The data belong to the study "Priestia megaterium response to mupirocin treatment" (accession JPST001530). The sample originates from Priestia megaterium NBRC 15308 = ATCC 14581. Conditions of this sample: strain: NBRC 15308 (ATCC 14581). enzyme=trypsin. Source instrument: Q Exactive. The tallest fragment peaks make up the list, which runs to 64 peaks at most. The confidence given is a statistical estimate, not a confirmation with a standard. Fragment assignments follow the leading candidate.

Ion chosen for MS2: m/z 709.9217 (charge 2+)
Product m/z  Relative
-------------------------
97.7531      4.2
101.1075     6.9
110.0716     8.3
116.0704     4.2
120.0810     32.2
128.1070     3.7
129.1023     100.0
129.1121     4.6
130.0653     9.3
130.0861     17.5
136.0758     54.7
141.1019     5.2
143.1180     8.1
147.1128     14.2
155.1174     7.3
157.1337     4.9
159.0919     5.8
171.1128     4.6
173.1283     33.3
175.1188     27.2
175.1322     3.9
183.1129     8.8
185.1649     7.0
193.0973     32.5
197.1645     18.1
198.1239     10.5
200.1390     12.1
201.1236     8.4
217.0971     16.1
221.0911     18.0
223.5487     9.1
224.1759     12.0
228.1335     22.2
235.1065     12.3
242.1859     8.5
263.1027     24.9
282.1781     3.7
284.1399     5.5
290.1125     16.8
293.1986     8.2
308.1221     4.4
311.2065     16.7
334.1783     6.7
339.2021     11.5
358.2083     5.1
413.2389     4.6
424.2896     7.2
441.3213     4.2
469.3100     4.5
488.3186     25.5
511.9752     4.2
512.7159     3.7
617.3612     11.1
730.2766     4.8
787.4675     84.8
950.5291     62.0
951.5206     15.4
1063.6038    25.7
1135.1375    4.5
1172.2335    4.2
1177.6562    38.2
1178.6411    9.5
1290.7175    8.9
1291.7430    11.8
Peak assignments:
ion	m/z
y1	175.1188
y4	488.3186
y5	617.3612
y7	787.4675
y8	950.5291
y9	1063.6038
y10	1177.6562
b2	242.1859
b4	469.3100
y3-NH3	358.2083
b2-H2O	224.1759
b3-NH3	339.2021
a1	101.1075
a4	441.3213
internal LYG	334.1783
internal GLEI	413.2389
imm. R	129.1121
imm. Y	136.0758
Proposed peptides:
#1 KLNLYGLEILSR | moderate
#2 KLNLYGLEIISR | very low
Leucine and isoleucine cannot be told apart here.
Observed mass: 1417.829 Da